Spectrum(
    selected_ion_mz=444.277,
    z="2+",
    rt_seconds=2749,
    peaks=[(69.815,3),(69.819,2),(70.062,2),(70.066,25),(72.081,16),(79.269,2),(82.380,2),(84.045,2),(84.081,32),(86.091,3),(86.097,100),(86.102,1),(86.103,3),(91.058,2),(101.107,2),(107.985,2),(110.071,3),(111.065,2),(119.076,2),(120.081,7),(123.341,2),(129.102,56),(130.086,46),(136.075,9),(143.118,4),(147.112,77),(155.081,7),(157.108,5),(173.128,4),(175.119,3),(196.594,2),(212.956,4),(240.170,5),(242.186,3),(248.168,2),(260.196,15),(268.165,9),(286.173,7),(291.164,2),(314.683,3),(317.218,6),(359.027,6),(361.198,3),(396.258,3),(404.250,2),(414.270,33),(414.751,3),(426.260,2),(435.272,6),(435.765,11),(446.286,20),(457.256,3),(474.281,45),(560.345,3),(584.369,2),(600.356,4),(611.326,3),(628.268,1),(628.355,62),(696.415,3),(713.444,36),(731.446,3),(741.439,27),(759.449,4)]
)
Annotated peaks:
86.097 immonium L/I
147.112 y1
628.355 b6
129.102 y1-H2O
130.086 y1-NH3
474.281 b4
713.444 a7
414.270 y4
84.081 immonium K-NH3
741.439 b7
70.066 immonium P
446.286 a4
260.196 y2
435.765 prec-NH3^2+
268.165 int(GIP)
155.081 int(PG)
120.081 immonium F
286.173 b5^2+
317.218 y3
435.272 prec-H2O^2+
600.356 a6
396.258 y4-H2O
242.186 y2-H2O
731.446 y7
457.256 b4-NH3
361.198 b3
314.683 b6^2+
611.326 b6-NH3
584.369 y6
101.107 immonium K
Match: RFGIPGLK (99%)
Modified residues: none
Chemical formula: C42H70N12O9
Theoretical neutral mass: 886.5389 Da
Protein match: 4-hydroxy-2-oxoglutarate aldolase, mitochondrial (HOGA1, Q0P5I5)
Protein's organism: Bos taurus
Observed mass: 886.539 Da

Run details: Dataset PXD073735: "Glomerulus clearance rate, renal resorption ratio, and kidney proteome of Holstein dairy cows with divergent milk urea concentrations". The specimen is from Bos taurus. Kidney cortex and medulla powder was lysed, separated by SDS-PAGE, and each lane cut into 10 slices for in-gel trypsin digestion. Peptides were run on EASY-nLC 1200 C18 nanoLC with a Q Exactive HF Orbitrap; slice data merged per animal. Recorded for this sample: strain: German Holstein; material: kidney cortex and medulla; medium: total mixed ration, 15% crude protein. Proteins were subjected to digestion with trypsin. Instrument: Q Exactive HF.